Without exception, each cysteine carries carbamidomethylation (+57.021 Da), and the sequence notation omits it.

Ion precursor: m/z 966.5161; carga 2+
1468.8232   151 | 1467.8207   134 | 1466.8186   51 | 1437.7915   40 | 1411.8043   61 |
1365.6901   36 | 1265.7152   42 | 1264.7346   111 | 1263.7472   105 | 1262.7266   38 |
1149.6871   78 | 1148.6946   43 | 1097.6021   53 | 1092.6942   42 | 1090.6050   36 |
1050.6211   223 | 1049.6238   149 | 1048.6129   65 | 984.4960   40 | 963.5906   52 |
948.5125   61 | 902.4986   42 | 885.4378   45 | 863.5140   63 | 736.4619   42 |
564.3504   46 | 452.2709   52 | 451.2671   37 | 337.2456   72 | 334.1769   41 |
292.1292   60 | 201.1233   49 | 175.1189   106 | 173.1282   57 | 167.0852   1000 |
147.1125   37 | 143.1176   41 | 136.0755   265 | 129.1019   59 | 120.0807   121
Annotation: y1 +R 175.1189 | y7 885.4378 | y8 +V 984.4960 | y9 +I 1097.6021 | F immonium 120.0807
Candidate sequences:
1. TSTFALTIIVGVMFFER - 0.80

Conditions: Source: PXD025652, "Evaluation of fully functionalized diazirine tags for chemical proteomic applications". The origin of the sample is Homo sapiens. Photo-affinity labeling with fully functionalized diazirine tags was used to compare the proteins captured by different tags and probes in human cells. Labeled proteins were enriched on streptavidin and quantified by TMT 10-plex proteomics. Proteolysis: trypsin. How were the spectra acquired? On Orbitrap Fusion Lumos, using HCD.